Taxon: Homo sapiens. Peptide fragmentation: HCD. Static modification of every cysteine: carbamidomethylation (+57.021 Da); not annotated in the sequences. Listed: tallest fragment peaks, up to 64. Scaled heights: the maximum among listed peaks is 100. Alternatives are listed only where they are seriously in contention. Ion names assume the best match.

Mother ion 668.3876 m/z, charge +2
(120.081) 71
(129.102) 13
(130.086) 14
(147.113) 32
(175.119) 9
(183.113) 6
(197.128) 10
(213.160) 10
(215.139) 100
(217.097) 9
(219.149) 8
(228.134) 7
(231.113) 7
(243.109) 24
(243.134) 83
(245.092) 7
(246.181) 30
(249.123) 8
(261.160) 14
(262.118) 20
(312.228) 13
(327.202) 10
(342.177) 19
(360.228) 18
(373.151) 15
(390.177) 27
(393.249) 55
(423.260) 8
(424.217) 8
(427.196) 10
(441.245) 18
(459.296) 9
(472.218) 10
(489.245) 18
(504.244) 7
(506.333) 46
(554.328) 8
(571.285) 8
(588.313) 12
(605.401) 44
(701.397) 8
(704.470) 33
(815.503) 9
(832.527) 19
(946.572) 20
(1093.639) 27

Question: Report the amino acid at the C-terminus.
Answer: It is lysine (K).

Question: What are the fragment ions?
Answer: y1 +K at 147.113; y2 +V at 246.181; y3 +F at 393.249; y4 +I at 506.333; y5 +V at 605.401; y6 +V at 704.470; y7 +Q at 832.527; y8 +N at 946.572; y9 +F at 1093.639; b2 +LE at 243.134; b4 +FN at 504.244; y1-H2O at 129.102; y1-NH3 at 130.086; y7-NH3 at 815.503; a2 at 215.139; int(VI) at 213.160; int(QV) at 228.134; int(NQ) at 243.109; int(IF) at 261.160; int(FN) at 262.118; int(VVI) at 312.228; int(QVV) at 327.202; int(NQV) at 342.177; int(VIF) at 360.228; int(FNQ) at 390.177; int(NQVV) at 441.245; int(VVIF) at 459.296; int(FNQV) at 489.245; imm. F at 120.081

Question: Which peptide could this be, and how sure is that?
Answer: LEFNQVVIFVK
Estimated confidence: 99%

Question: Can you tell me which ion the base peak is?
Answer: For m/z 215.139, the assignment is a2: the first 2 residues (LE), charge 1+, minus CO.

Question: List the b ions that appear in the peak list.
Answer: b2 and b4.

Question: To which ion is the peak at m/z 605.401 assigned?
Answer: The ion at m/z 605.401 is y5, corresponding to the last 5 residues (VIFVK), charge 1+.

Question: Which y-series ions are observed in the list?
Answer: y1, y2, y3, y4, y5, y6, y7, y8 and y9.